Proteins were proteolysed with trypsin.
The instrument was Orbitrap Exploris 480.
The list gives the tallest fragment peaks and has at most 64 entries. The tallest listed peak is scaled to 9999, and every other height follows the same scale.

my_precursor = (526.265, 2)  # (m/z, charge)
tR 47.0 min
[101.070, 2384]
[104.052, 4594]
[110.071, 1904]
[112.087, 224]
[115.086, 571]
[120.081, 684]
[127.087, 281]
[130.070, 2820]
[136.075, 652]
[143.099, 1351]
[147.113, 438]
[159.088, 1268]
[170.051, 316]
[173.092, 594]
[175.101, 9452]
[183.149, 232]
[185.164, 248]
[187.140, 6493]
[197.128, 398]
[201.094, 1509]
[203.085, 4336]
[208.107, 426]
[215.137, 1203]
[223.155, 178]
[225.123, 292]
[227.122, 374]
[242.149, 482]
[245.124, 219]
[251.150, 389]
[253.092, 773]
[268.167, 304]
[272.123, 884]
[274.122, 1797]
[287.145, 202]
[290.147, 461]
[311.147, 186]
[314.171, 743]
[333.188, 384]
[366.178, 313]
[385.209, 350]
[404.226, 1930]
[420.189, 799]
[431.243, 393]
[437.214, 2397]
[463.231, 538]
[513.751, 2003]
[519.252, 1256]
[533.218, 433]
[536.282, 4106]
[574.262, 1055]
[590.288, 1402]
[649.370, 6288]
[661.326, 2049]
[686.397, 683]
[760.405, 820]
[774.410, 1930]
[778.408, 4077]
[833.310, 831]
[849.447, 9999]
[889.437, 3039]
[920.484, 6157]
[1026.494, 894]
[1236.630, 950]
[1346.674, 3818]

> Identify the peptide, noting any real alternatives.
1. MAAELVFDR: 0.99

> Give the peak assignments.
290.147 y2, 437.214 y3, 536.282 y4, 649.370 y5, 778.408 y6, 849.447 y7, 920.484 y8, 203.085 b2, 274.122 b3, 420.189 y3-NH3, 519.252 y4-NH3, 760.405 y6-H2O, 272.123 internal AAE, 314.171 internal AEL, 385.209 internal AAEL, 104.052 imm. M, 112.087 imm. R-NH3, 120.081 imm. F

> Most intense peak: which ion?
That peak, m/z 849.447, is y7: the last 7 residues (AELVFDR), charge 1+.

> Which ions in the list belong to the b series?
b2 and b3.